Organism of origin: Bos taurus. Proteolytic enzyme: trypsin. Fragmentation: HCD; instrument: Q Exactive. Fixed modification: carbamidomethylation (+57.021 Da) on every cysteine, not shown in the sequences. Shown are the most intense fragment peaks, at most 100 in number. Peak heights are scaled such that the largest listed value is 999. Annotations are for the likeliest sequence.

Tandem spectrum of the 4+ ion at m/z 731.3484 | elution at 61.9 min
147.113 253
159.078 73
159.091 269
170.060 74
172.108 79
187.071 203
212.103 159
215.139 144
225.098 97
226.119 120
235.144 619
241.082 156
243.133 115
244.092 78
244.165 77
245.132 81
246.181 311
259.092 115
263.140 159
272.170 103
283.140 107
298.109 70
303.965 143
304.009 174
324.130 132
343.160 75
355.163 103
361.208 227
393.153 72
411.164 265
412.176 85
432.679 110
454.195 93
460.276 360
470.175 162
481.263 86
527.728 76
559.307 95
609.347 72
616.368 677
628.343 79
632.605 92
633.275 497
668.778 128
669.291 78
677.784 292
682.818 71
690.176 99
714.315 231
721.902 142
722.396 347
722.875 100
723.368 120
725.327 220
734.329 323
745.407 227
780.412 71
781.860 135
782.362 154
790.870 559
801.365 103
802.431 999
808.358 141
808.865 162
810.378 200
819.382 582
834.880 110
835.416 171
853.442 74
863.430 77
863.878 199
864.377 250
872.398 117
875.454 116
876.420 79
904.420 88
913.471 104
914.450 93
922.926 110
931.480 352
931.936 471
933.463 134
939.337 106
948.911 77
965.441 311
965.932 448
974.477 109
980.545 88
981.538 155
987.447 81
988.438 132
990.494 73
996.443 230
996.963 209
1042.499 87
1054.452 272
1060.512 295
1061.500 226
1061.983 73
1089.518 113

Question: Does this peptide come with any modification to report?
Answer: No modification to report.

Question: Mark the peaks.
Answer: {"y1+ +K": 147.11, "y2+ +V": 246.18, "y3+ +D": 361.21, "y4+ +V": 460.28, "y6+ +GV": 616.37, "y7+ +E": 745.41, "y8+ +G": 802.43, "y9+ +E": 931.48, "y10+ +E": 1060.51, "y16++": 853.44, "b2+ +EG": 187.07, "b3+ +H": 324.13, "b4+ +S": 411.16, "b11+": 1054.45, "b11++": 527.73, "b13++ +YH": 677.78, "b14++ +L": 734.33, "b15++ +L": 790.87, "b16++ +G": 819.38, "b18++ +PQ": 931.94, "y9-H2O+": 913.47, "y9-NH3+": 914.45, "y10-H2O+": 1042.50, "b4-H2O+": 393.15, "b9-H2O++": 432.68, "b13-H2O++": 668.78, "b14-H2O++": 725.33, "b15-H2O++": 781.86, "b16-H2O++": 810.38, "b18-H2O++": 922.93, "b19-H2O++": 987.45, "a2+": 159.08, "HS internal": 225.10, "PQ internal": 226.12, "EE-H2O internal": 241.08, "GEG internal": 244.09, "EE internal": 259.09, "GPQ internal": 283.14, "GEGV internal": 343.16, "PQE internal": 355.16, "b15-H2O++ M+1": 782.36}

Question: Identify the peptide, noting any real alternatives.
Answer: EGHSPEGSTATYHLLGPQEEGEGVVDVK - confident, 99%

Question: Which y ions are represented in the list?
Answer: y1, y2, y3, y4, y6, y7, y8, y9, y10 and y16.

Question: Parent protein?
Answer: Peroxisomal membrane protein PEX14 (PEX14, A0AAA9S740), residues 328 to 355.

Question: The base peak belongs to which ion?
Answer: That peak, m/z 802.431, is y8+: the last 8 residues (GEGVVDVK), charge 1+.

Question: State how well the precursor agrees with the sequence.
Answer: Calculated m/z: 731.3493; error: -1.2 ppm.